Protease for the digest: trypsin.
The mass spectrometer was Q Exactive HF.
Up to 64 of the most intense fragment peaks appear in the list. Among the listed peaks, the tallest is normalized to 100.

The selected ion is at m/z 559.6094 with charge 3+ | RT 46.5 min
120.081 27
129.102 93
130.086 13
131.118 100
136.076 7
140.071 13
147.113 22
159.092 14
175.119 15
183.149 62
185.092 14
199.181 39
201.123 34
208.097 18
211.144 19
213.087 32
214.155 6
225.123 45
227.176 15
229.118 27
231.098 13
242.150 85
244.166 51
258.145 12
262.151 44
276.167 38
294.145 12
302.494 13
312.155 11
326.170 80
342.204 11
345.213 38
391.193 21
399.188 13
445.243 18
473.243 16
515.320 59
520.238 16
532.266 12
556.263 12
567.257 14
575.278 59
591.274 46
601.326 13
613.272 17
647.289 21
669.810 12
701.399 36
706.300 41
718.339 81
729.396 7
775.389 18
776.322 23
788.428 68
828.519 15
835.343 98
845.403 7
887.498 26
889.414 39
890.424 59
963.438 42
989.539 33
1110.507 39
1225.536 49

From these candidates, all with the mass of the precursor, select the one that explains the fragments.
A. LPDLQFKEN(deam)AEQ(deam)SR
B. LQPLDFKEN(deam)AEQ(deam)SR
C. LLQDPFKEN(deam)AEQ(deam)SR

The peptide is LQPLDFKEN(deam)AEQ(deam)SR (B). Matched b and y ions: 11 for A, 14 for B and 10 for C.

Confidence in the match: 0.99
Interpreted peaks: 175.119 y1 | 262.151 y2 | 391.193 y3 | 520.238 y4 | 591.274 y5 | 706.300 y6 | 835.343 y7 | 963.438 y8 | 1110.507 y9 | 1225.536 y10 | 613.272 y10++ | 669.810 y11++ | 718.339 y12++ | 242.150 b2 | 225.123 b2-NH3 | 214.155 a2 | 326.170 internal PLD | 473.243 internal PLDF | 120.081 immonium F